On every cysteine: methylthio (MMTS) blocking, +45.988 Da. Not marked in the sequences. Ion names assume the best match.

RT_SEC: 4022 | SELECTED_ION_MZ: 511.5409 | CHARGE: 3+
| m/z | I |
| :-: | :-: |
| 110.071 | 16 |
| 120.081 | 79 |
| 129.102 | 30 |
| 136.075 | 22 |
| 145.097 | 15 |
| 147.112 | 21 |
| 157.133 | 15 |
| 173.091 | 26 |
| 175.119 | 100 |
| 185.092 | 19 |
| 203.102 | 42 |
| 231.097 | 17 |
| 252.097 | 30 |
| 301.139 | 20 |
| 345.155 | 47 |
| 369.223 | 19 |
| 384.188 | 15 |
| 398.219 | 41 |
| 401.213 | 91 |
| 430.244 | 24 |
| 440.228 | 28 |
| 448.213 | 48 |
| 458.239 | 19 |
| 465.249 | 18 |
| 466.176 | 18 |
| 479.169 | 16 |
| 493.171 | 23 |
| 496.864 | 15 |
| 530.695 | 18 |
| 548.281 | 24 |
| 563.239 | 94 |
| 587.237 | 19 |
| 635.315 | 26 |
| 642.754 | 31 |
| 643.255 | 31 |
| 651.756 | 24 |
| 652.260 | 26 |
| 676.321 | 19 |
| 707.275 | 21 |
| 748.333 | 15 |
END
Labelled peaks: imm F = 120.08; y1 = 175.12; a2 = 203.10; b2 = 231.10; y3-NH3 = 384.19; y3 = 401.21; y7++ = 466.18; y8++ = 530.70; y4 = 548.28; y9++ = 587.24; y5 = 635.32; y10-H2O++ = 642.75; y10-H2O++ isotope = 643.26; y10++ = 651.76; y10++ isotope = 652.26; y11-H2O++ = 707.28
Proposed peptides:
1. TEELEEESFPER plus a calcium ion in place of two protons (+37.947 Da), site not determined	90%
Protein match: Thyroid hormone receptor-associated protein 3 (THRAP3, Q9Y2W1)
Position in protein: 487-498
Taxon: Homo sapiens

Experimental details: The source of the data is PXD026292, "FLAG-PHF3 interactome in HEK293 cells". Taxon: Homo sapiens. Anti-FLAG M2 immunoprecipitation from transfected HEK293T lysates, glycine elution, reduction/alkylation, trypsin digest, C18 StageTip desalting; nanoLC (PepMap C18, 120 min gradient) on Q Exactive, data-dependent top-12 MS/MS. Recorded for this sample: strain: HEK293T; material: cells (anti-FLAG immunoprecipitate); time: 48 h after transfection; extract: glycine eluate, trypsin digest. The digest was prepared with trypsin. Tandem mass spectra were obtained on Q Exactive by means of HCD fragmentation.